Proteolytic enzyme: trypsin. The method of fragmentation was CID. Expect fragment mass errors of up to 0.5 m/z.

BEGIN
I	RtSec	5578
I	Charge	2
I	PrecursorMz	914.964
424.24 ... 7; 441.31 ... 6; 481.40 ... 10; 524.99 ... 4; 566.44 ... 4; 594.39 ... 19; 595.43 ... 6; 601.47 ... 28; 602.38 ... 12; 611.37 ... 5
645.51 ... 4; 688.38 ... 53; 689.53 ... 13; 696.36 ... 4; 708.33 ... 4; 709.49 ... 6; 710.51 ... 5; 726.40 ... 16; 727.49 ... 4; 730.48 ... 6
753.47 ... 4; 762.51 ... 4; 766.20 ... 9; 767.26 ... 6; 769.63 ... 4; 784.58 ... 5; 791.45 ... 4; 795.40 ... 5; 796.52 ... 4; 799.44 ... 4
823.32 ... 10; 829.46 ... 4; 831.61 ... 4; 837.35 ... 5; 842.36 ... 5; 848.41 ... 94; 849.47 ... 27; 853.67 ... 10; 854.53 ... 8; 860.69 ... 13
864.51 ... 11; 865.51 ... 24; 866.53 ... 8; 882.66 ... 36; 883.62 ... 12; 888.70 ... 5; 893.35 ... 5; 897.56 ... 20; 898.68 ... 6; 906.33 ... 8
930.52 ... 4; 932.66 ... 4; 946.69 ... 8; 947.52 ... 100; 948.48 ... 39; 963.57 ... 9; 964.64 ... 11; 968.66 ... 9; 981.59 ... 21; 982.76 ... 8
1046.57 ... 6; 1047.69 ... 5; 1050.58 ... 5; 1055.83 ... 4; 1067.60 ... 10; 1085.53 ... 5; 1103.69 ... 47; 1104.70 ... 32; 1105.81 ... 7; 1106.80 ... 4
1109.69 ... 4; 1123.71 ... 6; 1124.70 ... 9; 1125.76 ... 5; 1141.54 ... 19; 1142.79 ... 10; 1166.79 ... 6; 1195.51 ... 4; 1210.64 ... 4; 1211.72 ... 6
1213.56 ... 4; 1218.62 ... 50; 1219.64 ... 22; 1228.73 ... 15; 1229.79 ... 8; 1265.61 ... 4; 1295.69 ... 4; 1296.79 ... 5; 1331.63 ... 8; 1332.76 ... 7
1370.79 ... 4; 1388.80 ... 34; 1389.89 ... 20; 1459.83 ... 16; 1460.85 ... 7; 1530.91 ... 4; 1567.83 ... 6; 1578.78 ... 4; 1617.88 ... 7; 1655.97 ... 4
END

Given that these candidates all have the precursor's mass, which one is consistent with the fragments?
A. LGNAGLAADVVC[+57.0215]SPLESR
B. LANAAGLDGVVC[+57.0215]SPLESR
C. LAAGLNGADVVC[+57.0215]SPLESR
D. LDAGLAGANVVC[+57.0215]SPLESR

B. Matched ions (b and y): 11 for A, 22 for B, 12 for C and 10 for D.

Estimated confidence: almost certain
Peaks accounted for: 424.24 -> b(5)-NH3 | 441.31 -> b(5) | 481.40 -> b(6)-NH3 | 594.39 -> b(7)-NH3 | 595.43 -> b(7)-NH3+i | 601.47 -> y(5) | 602.38 -> y(5)+i | 611.37 -> b(7) | 688.38 -> y(6) | 689.53 -> y(6)+i | 708.33 -> b(8)-H2O | 709.49 -> b(8)-NH3 | 726.40 -> b(8) | 727.49 -> b(8)+i | 766.20 -> y(15)^2 | 823.32 -> y(16)^2 | 848.41 -> y(7) | 849.47 -> y(7)+i | 864.51 -> b(10)-H2O | 865.51 -> b(10)-NH3 | 866.53 -> b(10)-NH3+i | 882.66 -> b(10) | 883.62 -> b(10)+i | 930.52 -> y(8)-NH3 | 947.52 -> y(8) | 948.48 -> y(8)+i | 963.57 -> b(11)-H2O | 964.64 -> b(11)-NH3 | 981.59 -> b(11) | 982.76 -> b(11)+i | 1046.57 -> y(9) | 1047.69 -> y(9)+i | 1085.53 -> y(10)-H2O | 1103.69 -> y(10) | 1104.70 -> y(10)+i | 1123.71 -> b(12)-H2O | 1124.70 -> b(12)-NH3 | 1125.76 -> b(12)-NH3+i | 1141.54 -> b(12) | 1210.64 -> b(13)-H2O | 1211.72 -> b(13)-NH3 | 1218.62 -> y(11) | 1219.64 -> y(11)+i | 1228.73 -> b(13) | 1229.79 -> b(13)+i | 1331.63 -> y(12) | 1332.76 -> y(12)+i | 1370.79 -> y(13)-H2O | 1388.80 -> y(13) | 1389.89 -> y(13)+i | 1459.83 -> y(14) | 1460.85 -> y(14)+i | 1530.91 -> y(15) | 1567.83 -> b(16)